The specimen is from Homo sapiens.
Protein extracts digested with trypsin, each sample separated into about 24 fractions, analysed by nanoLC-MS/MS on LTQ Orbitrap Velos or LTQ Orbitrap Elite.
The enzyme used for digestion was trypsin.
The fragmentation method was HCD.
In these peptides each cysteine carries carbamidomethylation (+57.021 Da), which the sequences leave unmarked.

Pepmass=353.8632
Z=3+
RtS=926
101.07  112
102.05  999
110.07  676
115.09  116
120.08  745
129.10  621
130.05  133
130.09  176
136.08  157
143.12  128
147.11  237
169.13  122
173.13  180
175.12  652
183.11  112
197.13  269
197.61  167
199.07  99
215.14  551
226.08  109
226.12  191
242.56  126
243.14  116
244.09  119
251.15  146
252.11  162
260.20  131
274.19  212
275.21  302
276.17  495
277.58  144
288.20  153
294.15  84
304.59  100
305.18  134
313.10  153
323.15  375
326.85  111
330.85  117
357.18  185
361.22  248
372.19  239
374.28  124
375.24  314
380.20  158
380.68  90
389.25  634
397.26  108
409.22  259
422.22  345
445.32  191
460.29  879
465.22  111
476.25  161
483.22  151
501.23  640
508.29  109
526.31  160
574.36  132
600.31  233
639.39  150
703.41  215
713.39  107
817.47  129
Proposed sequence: (ac)-SLNEEAVKK (probable, 90%); alternatively KGDAEVAITR (outside chance, 5%)
Another sequence also explains some of the peaks.
Precursor mass error: +6.6 ppm
Protein's organism: Homo sapiens
Precursor neutral mass: 1058.568 Da
Interpreted peaks (best match): a1 (102.05), y1-18 (129.10), b1 (130.05), y1-17 (130.09), y1 (147.11), a2 (215.14), b2 (243.14), y2 (275.21), b3 (357.18), y3 (374.28), y7^2+ (409.22), y4 (445.32), y5 (574.36), y6 (703.41)